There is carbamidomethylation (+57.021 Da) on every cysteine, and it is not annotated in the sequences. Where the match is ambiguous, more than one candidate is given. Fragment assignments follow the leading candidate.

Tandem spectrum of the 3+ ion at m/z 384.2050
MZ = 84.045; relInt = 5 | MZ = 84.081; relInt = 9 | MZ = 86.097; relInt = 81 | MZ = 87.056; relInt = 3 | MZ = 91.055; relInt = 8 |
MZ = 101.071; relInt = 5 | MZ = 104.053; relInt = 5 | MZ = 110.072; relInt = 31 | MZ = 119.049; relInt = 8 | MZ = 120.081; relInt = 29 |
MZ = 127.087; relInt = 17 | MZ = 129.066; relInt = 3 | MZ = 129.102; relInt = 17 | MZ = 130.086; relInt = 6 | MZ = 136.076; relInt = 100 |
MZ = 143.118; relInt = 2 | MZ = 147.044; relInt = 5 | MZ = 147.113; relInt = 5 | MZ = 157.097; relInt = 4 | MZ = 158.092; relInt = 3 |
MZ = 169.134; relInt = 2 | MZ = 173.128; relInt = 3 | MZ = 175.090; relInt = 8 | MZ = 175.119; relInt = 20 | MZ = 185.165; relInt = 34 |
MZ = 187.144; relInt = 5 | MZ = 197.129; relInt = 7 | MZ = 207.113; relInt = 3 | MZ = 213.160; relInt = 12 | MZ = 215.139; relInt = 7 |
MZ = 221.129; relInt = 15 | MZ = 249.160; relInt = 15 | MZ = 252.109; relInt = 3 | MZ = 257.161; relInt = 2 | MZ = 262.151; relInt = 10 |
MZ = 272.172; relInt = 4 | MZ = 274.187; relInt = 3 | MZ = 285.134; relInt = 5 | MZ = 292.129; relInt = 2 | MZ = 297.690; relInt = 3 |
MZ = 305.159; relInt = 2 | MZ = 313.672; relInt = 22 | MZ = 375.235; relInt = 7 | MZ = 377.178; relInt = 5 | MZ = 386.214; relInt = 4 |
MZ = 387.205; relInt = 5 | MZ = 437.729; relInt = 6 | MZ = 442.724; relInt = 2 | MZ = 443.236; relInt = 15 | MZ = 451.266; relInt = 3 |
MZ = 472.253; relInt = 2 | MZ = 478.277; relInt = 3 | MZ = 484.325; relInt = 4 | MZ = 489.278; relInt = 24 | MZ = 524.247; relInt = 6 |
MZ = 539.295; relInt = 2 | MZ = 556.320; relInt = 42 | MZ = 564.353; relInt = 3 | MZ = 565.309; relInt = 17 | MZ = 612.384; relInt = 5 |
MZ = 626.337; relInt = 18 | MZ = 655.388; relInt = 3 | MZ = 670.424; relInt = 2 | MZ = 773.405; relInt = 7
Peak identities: 175.119 is y1+ | 274.187 is y2+ | 375.235 is y3+ | 489.278 is y4+ | 626.337 is y5+ | 313.672 is y5++ | 773.405 is y6+ | 387.205 is y6++ | 437.729 is y7++ | 158.092 is y1-NH3+ | 257.161 is y2-NH3+ | 472.253 is y4-NH3+ | 305.159 is y5-NH3++ | 249.160 is a2+ | 187.144 is internal-LT-CO | 197.129 is internal-LT-H2O | 215.139 is internal-LT | 252.109 is internal-HN | 285.134 is internal-FH | 86.097 is immonium L/I | 87.056 is immonium N | 110.072 is immonium H | 120.081 is immonium F | 136.076 is immonium Y
Leading candidate: YLTFHNTVR
Certainty: confident
PTMs: none
Molecular formula: C53H79N15O14
Monoisotopic mass: 1149.5931 Da
Precursor mass error: +0.1 ppm
Explained intensity: 57%
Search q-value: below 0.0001
Neutral mass: 1149.593 Da

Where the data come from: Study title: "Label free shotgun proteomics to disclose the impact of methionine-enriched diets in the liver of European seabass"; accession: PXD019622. The sample comes from Dicentrarchus labrax. Conditions of this sample: material: liver; time: 85 days of feeding. Proteolysis: trypsin. Instrument of acquisition: Q Exactive.